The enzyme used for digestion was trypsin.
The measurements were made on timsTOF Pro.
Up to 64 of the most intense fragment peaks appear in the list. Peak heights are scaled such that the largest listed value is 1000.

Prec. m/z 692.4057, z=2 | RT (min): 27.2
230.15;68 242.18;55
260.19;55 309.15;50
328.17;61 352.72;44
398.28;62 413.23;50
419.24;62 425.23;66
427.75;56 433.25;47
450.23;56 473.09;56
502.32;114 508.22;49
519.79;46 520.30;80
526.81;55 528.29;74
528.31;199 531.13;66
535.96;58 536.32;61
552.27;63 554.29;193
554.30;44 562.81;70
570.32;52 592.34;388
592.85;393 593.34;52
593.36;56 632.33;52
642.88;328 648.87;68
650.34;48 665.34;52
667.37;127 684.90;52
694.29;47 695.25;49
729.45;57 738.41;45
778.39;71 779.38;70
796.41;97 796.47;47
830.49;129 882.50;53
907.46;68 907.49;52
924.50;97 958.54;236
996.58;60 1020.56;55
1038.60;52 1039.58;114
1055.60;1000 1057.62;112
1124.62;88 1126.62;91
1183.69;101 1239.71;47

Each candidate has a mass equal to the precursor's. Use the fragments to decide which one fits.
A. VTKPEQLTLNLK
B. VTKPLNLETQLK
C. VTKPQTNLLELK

(C)

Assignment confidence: 99%
Fragment annotation: 230.15 -> int(TK); 242.18 -> y2-H2O; 260.19 -> y2; 433.25 -> b8-NH3++; 502.32 -> y4; 519.79 -> y9-NH3++; 528.31 -> y9++; 536.32 -> b5-H2O; 554.29 -> int(PQTNL); 554.30 -> b10-NH3++; 562.81 -> b10++; 592.34 -> y10++; 592.85 -> y10++ M+1; 642.88 -> y11++; 667.37 -> int(PQTNLL); 729.45 -> y6; 830.49 -> y7; 882.50 -> b8; 958.54 -> y8; 1055.60 -> y9; 1124.62 -> b10; 1183.69 -> y10